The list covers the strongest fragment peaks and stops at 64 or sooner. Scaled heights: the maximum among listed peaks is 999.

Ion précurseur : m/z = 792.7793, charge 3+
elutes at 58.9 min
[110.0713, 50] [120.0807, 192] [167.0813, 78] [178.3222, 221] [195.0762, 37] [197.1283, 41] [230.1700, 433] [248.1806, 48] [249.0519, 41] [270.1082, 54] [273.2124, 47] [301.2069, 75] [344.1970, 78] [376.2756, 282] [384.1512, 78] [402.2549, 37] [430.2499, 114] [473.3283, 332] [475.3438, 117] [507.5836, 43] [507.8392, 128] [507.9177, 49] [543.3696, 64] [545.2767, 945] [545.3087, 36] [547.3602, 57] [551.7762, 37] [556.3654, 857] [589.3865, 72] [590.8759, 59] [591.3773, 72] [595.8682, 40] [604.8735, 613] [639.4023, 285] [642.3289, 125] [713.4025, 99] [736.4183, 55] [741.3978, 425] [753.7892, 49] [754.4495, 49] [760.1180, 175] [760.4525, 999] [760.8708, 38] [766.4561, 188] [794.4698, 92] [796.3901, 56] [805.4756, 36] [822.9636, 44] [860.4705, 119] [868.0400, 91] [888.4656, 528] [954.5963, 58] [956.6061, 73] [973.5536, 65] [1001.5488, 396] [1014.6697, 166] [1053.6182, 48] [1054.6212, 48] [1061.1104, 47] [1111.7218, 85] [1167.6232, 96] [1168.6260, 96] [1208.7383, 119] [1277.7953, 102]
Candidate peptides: {"(tmt)-AEDPVFLPS(ph)PPSK(tmt)PK(tmt)": "99%"}
Chemical formula: C99[13C]12H178N20[15N]3O31P
Theoretical neutral mass: 2375.3110 Da
Precursor mass error: +2.1 ppm
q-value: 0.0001
Protein: Titin (Ttn, A2ASS6)
Residues the ladder does not order: P8-S9, P11-K13
Assigned peaks:
[110.0713, 50][?] [120.0807, 192][imm(F)] [167.0813, 78][?] [178.3222, 221][?] [195.0762, 37][?] [197.1283, 41][internal-PV] [230.1700, 433][intact tag] [248.1806, 48][?] [249.0519, 41][?] [270.1082, 54][?] [273.2124, 47][a1] [301.2069, 75][b1] [344.1970, 78][internal-PVF] [376.2756, 282][y1] [384.1512, 78][?] [402.2549, 37][a2] [430.2499, 114][b2] [473.3283, 332][y2] [475.3438, 117][?] [507.5836, 43][?] [507.8392, 128][y5++] [507.9177, 49][?] [543.3696, 64][?] [545.2767, 945][b3] [545.3087, 36][?] [547.3602, 57][y6-H2O++] [551.7762, 37][?] [556.3654, 857][y6++] [589.3865, 72][?] [590.8759, 59][y7-H3PO4++] [591.3773, 72][y7-H3PO4++ 13C] [595.8682, 40][?] [604.8735, 613][?] [639.4023, 285][y8-H3PO4++] [642.3289, 125][b4] [713.4025, 99][a5] [736.4183, 55][y9-NH3++] [741.3978, 425][b5] [753.7892, 49][?] [754.4495, 49][?] [760.1180, 175][precursor-H3PO4+++] [760.4525, 999][?] [760.8708, 38][?] [766.4561, 188][?] [794.4698, 92][?] [796.3901, 56][?] [805.4756, 36][?] [822.9636, 44][?] [860.4705, 119][a6] [868.0400, 91][?] [888.4656, 528][b6] [954.5963, 58][?] [956.6061, 73][?] [973.5536, 65][a7] [1001.5488, 396][b7] [1014.6697, 166][y5] [1053.6182, 48][?] [1054.6212, 48][?] [1061.1104, 47][?] [1111.7218, 85][y6] [1167.6232, 96][b9-H3PO4] [1168.6260, 96][b9-H3PO4 13C] [1208.7383, 119][?] [1277.7953, 102][y8-H3PO4]

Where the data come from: The origin of the sample is Mus musculus. Conditions of this sample: strain: C57BL/6J; material: quadriceps muscle; extract: TiO2 phosphopeptide enrichment (acetyl-lysine flow-through); sex: male; mixed groups: young, aged, aged + Corylin, pooled reference. Proteins were cut into peptides with trypsin. Recorded on Orbitrap Fusion Lumos.